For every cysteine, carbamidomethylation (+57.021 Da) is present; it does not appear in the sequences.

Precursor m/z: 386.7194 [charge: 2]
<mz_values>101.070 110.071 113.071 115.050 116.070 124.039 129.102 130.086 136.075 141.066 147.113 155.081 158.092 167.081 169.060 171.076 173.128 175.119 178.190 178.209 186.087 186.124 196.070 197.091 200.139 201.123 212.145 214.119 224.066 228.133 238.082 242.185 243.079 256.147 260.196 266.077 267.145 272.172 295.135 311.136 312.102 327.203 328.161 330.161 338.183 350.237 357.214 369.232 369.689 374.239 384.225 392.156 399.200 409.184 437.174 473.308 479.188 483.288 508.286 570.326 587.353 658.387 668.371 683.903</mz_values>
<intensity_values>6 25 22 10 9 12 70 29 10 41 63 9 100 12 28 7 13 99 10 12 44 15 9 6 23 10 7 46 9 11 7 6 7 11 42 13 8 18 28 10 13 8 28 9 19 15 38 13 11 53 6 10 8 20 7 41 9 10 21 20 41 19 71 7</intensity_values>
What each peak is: y1-H2O 129.102, y1-NH3 130.086, y1 147.113, a2 158.092, b2-NH3 169.060, b2 186.087, y2-H2O 242.185, y2 260.196, VNL internal 327.203, NVN internal 328.161, y3-NH3 357.214, y3 374.239, b4 399.200, y4 473.308, y5-NH3 570.326, y5 587.353, y6 658.387
Best hit: NANVNLK
Certainty: very strong
Lower-ranked matches: none in contention
Modified residues: none; Formula: C32H57N11O11; Theoretical neutral mass: 771.4239 Da; Precursor mass error: +0.4 ppm; Bonds covered: 6 of 6; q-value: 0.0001; Neutral mass: 771.424 Da; Order not fixed by the main ion series: none

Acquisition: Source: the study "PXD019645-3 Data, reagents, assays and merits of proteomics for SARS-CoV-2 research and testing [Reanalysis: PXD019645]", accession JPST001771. Sample conditions: material: cells. enzyme=trypsin. Source instrument: Orbitrap Fusion Lumos.